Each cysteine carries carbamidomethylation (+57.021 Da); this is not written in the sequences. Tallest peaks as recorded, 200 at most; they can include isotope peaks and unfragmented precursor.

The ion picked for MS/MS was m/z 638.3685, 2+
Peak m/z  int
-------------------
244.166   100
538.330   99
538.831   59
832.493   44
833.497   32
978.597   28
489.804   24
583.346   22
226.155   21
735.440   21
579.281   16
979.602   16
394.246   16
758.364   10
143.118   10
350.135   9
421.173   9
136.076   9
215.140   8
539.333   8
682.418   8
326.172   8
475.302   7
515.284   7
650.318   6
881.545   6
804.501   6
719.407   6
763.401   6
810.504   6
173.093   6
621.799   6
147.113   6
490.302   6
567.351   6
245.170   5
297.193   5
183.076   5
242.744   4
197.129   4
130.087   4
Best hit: EAPPAKVPEIPK (prob. 0.99)
Backbone bonds with an ion: 8 of 11
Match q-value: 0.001
Species: Mus musculus
Neutral mass: 1274.722 Da
Assignments:
130.087  y1-NH3
147.113  y1
173.093  a2
183.076  b2-H2O
197.129  internal VP
226.155  y2-H2O
244.166  y2
245.170  y2 iso1
297.193  internal PAK
326.172  internal VPE
394.246  internal PPAK
489.804  y9 2+
490.302  y9 2+ iso1
538.330  y10 2+
538.831  y10 2+ iso1
539.333  y10 2+ iso2
583.346  y5
682.418  y6
810.504  y7
881.545  y8
978.597  y9
979.602  y9 iso1

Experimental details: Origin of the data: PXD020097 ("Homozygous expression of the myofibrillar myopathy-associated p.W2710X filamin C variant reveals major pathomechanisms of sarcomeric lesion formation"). Source organism: Mus musculus. Digested with trypsin. Spectra were acquired on Q Exactive.